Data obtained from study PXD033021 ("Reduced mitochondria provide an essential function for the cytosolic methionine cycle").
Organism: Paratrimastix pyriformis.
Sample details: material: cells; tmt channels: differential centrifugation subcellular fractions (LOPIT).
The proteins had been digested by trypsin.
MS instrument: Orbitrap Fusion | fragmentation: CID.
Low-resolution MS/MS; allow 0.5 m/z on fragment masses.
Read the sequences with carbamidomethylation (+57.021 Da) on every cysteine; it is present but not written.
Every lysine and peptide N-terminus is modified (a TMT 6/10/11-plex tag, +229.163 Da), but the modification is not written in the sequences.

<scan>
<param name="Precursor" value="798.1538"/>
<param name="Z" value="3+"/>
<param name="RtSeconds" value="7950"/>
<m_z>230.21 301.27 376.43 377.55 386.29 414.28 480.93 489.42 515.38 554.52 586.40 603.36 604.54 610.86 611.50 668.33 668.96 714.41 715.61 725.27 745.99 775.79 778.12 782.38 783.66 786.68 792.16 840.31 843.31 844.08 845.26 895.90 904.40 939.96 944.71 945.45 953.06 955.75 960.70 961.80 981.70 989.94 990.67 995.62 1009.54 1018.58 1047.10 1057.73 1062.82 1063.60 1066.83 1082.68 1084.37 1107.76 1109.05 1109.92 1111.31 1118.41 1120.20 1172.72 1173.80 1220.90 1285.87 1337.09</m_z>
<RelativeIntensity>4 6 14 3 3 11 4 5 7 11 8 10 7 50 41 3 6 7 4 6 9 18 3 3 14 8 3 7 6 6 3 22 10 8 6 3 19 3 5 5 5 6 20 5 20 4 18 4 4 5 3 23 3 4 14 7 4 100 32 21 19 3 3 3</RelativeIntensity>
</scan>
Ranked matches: {"AITAQETIDLFKNIK": "99%"}
Mods: only the fixed ones | Calculated monoisotopic mass: 2391.4346 Da | Backbone bonds with an ion: 14 of 14 | Source protein: NAD(P) transhydrogenase, mitochondrial (PAPYR_8461, B0F474) | Protein's organism: Paratrimastix pyriformis | Observed mass: 2391.440 Da | Stretches of unproven order: none
Matched peaks: y6++ (610.86), b12++ (895.90), b9 (1172.72), b14++ (1009.54), b9 13C (1173.80), y14++ (1047.10), y9++ (775.79), y1 (376.43), y5++ or y10-H2O+++ (554.52), b2 (414.28), y11++ (904.40), y3 (603.36), b4 (586.40), y10++ (840.31), b3 (515.38), b5 (714.41), y8++ (725.27), b7 (944.71), b1 (301.27), b6 (843.31), y4 (960.70), y2 (489.42), y5 (1107.76), y4++ (480.93), b8 (1057.73), y6 (1220.90), a2 (386.29), b10 (1285.87), y1 13C (377.55)